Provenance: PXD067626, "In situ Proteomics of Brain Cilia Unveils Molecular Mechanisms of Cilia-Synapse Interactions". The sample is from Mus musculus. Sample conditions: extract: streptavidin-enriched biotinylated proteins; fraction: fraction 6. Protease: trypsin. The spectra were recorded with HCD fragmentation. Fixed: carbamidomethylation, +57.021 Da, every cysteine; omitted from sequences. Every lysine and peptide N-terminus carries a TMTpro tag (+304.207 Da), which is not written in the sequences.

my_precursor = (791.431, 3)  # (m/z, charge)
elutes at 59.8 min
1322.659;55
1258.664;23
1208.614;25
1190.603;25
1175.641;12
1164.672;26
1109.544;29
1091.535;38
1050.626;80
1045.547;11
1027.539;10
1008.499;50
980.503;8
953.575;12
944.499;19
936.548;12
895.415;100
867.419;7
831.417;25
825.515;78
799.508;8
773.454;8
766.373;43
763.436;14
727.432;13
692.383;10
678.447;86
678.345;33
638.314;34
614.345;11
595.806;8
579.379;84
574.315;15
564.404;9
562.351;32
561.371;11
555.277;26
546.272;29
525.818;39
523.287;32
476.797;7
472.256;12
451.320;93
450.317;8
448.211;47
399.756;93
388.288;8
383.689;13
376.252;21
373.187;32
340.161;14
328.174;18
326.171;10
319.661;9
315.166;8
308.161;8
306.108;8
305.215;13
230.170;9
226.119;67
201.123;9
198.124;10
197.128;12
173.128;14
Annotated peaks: y1 +K (451.320) | y2 +Q (579.379) | y3 +V (678.447) | y4 +F (825.515) | y5 +Q (953.575) | y6 +P (1050.626) | y6 2+ (525.818) | y7 +N (1164.672) | b1 +A (376.252) | b2 +M[Oxidation] (523.287) | b3 +D (638.314) | b4 +Q (766.373) | b5 +E (895.415) | b6 +I (1008.499) | b7 +T (1109.544) | b8 +V (1208.614) | b9 +N (1322.659) | y2-H2O (561.371) | y2-NH3 (562.351) | y5-NH3 (936.548) | b3-CH4SO (574.315) | b5-CH4SO (831.417) | b6-CH4SO (944.499) | b7-CH4SO (1045.547) | b7-H2O (1091.535) | b8-H2O (1190.603) | b9-CH4SO (1258.664) | a5 (867.419) | a6 (980.503) | internal TV-CO (173.128) | internal PQ-CO (198.124) | internal TV (201.123) | internal PQ (226.119) | internal TVN (315.166) | internal NPQ (340.161) | internal PQF (373.187) | internal PQFV (472.256) | tag ion (305.215)
Best match: AM[Oxidation]DQEITVNPQFVQK
Reliability: almost certain
Competing matches: none in contention
Formula: C92[13C]14H172N22[15N]4O32S; Monoisotopic mass: 2371.2703 Da; Bonds covered: 14 of 14; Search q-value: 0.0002; Protein: COP9 signalosome complex subunit 3 (Cops3, O88543); Organism: Mus musculus; Neutral mass: 2371.271 Da